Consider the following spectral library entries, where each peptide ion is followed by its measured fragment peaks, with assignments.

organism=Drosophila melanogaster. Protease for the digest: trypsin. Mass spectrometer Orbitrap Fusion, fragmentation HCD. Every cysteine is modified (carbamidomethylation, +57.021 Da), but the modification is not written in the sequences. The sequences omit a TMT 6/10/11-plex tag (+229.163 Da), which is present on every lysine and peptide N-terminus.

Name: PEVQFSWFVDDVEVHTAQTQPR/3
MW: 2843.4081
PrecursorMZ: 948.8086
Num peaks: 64
110.071 39 immonium H
120.081 69 immonium F
136.075 6
159.091 55 immonium W
175.119 6 y1
187.108 4
188.071 6
205.097 5
219.149 5
227.102 10
227.965 6
230.169 16 tag ion
237.134 6 int VH
255.145 10 y2-NH3
272.171 11 y2
274.118 6 int SW
330.130 9 int VDD
331.217 4
343.168 13
400.230 5 y3
416.701 13
430.286 8
456.266 10 b2
460.738 5 y8-H2O++
498.736 6
501.278 4 y4
531.334 5
543.285 9
548.270 5
555.335 16 b3
562.756 5
563.256 9
563.756 10
604.276 6
604.775 13
605.276 18
613.780 9
683.392 31 b4
685.330 6
700.372 16 y6
773.387 4
801.420 29 y7
830.461 19 b5
832.401 5
849.441 14
850.441 100
899.481 12 b6-H2O
917.492 25 b6
921.517 7
938.480 19 y8
1037.546 11 y9
1085.561 4 b7-H2O
1103.569 11 b7
1166.594 10 y10
1167.592 13 y10 M+1
1251.643 5
1265.658 6 y11
1357.677 6
1380.685 5 y12
1495.705 8 y13
1496.721 10 y13 M+1
1580.763 5
1594.788 5 y14
1595.785 6 y14 M+1
Match confidence: 99%

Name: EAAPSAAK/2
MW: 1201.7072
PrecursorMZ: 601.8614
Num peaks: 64
155.126 1
159.133 2
167.081 1 int PS-H2O
173.149 4
175.156 2
176.159 6
185.092 2 int PS
186.153 3
188.159 6
218.149 1
227.963 2
229.166 1
230.170 73 tag ion
238.118 2 int APS-H2O
256.128 4 int APS
272.124 1
289.186 2
293.193 1
299.171 1
327.166 5 int AAPS
330.269 1
331.217 23 a1
351.720 2 y5++
359.212 52 b1
376.275 28 y1
380.191 1
398.202 2
402.254 19 a2
429.266 2
430.249 71 b2
447.312 19 y2
473.292 20 a3
501.286 69 b3
518.349 15 y3
544.307 9
547.317 4
548.315 4
587.370 1 y4-H2O
592.855 4 prec-H2O++
598.340 3 b4
605.381 14 y4
615.339 3
657.375 3 a5
667.359 1 b5-H2O
684.422 4 y5-H2O
685.370 12 b5
702.433 100 y5
728.413 7 a6
738.397 2 b6-H2O
755.459 1 y6-H2O
756.407 13 b6
773.470 23 y6
799.449 2 a7
827.444 11 b7
844.508 23 y7
845.453 4
886.460 2
955.538 2
973.550 13
1026.576 4
1027.567 3
1030.577 2
1044.587 44
1047.596 21
Match confidence: 99%

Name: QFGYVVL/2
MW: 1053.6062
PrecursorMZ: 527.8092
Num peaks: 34
118.726 1
120.081 6 immonium F
132.102 10 y1
136.075 33 immonium Y
171.149 4 int VV-CO
173.150 1
185.165 1
199.144 2 int VV
227.954 2
227.965 5
230.170 8 tag ion
231.170 8 y2
235.144 2
239.154 2
247.196 2
253.151 2
281.662 1
295.290 1
330.234 6
358.228 25 b1
395.854 1
477.302 4 a2
505.297 14 b2
534.323 2 a3
561.318 1
562.318 79 b3
611.625 1
680.361 1
697.386 67 y6
724.391 1
725.381 100 b4
796.454 14 a5
824.449 19 b5
927.395 1
Match confidence: 99%

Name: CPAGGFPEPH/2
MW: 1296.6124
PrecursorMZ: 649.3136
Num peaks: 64
110.071 28 immonium H
113.071 3
115.087 4
116.071 5
120.081 27 immonium F
136.076 21
147.113 4
156.077 100 y1
158.092 7
166.061 5
173.128 5
173.150 3
175.119 15
176.160 3
188.159 4
191.129 4
199.107 7 int PE-CO
199.144 3
207.124 7
227.102 13 int PE
227.965 5
230.170 43 tag ion
235.119 85 y2-H2O
244.130 3
244.165 9
253.129 73 y2
262.139 5
279.649 5
283.140 4 int PAGG
308.160 4
362.205 19 a1
364.162 6 y3-H2O
376.275 10
390.200 41 b1
393.235 4
402.214 8
430.209 5 int PAGGF
443.204 4
446.245 5
463.310 4
479.224 5 y4
487.254 3 b2
514.229 3
527.260 4 int PAGGFP
530.297 5 a3
534.346 7
558.292 12 b3
573.308 3
609.392 3
615.312 10 b4
628.306 4
644.340 5 a5
672.333 62 b5
688.336 6
689.338 8
760.377 5
791.406 49 a6
819.402 50 b6
851.509 6
852.512 8
916.454 4 b7
1017.502 16 a8
1045.496 16 b8
1139.604 8
Match confidence: 99%

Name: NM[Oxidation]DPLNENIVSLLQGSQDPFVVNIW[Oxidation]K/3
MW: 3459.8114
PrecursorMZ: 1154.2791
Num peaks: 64
110.071 9
120.081 18 immonium F
136.075 11
138.055 10
159.091 10 immonium W
173.128 8
200.139 7
201.123 8
204.086 7
214.119 7
217.133 16
226.082 8
227.963 22
228.134 7
230.169 42 tag ion
241.064 9
242.150 8
244.093 23
245.128 23
331.124 7 int SQD
344.196 14 int PFV
352.167 13
358.135 10 int NEN
370.106 19
376.275 31 y1
441.143 22
443.265 8 int PFVV
465.730 9
501.323 8
530.252 19
542.277 31 b3-CH4SO
557.308 9 int PFVVN
559.335 7
560.338 100 y2-H2O
578.350 27 y2
578.760 7
587.275 9
606.275 41 b3
629.383 10
643.814 28
670.391 8 int PFVVNI
691.435 11 y3
700.419 20
706.401 7
805.476 20 y4
813.501 21
816.411 34 b5
853.463 10
866.457 8 b6-CH4SO
904.545 24 y5
912.572 18
930.453 18 b6
1041.612 38
1059.500 11 b7
1109.544 11 b8-CH4SO
1173.538 27 b8
1194.581 7
1222.619 8 b9-CH4SO
1247.735 20 y8
1286.625 15 b9
1321.691 16 b10-CH4SO
1385.692 7 b10
1408.731 7 b11-CH4SO
3355.955 12
Match confidence: 90%